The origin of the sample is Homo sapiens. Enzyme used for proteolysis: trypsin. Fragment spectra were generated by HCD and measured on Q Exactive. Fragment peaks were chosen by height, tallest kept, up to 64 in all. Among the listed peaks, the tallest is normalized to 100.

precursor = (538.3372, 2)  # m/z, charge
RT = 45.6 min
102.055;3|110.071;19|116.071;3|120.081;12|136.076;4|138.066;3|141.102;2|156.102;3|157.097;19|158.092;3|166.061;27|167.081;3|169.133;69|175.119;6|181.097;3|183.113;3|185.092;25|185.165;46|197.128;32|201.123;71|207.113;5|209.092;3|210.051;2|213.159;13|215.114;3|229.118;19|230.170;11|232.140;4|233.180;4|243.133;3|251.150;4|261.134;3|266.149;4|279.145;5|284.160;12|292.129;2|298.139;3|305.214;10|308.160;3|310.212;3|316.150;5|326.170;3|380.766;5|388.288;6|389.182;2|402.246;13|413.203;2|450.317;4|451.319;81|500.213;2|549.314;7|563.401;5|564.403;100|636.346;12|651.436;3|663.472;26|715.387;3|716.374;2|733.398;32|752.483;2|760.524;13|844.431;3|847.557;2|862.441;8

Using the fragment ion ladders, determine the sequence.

From precursor m/z 538.3372 and charge 2+, the neutral mass comes to 1074.660 Da.

y series read C-terminus first; origin at water plus a proton (19.018):
y1 451.319: +432.301 = K(+304.21)
y2 564.403: +113.084 = L/I
y3 663.472: +99.069 = V
y4 760.524: +97.052 = P
y5 847.557: +87.033 = S
MH+ - last y ion: 228.11 = a gap consistent with D + L/I, or E + V, or M + P

b series, read from the N-terminus, beginning at a proton (1.007):
b2 229.118: +228.111 = a gap consistent with D + L/I, or E + V, or M + P
b3 316.150: +87.032 = S
b4 413.203: +97.053 = P
Subtract the last b ion from the whole peptide (MH+, less water): 644.45 = a gap, left open

Reading, N- to C-terminus: [228.111 Da]SPVLK(+304.21) (unresolved stretches are given as masses). L is written for L/I.

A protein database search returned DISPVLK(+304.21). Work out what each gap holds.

228.111: DI, 228.111 by calculation
The whole peptide comes to 1074.661 Da, against 1074.660 measured.

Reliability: 95%
Interpreted peaks: 157.10 (internal SP-CO) | 167.08 (internal SP-H2O) | 169.13 (internal PV-CO) | 185.09 (internal SP) | 185.17 (internal VL-CO) | 197.13 (internal PV) | 201.12 (a2+) | 213.16 (internal VL) | 229.12 (b2+) | 266.15 (internal SPV-H2O) | 284.16 (internal SPV) | 298.14 (b3-H2O+) | 305.21 (cleaved tag) | 310.21 (internal PVL) | 316.15 (b3+) | 380.77 (y4++) | 413.20 (b4+) | 451.32 (y1+) | 564.40 (y2+) | 663.47 (y3+) | 760.52 (y4+) | 847.56 (y5+)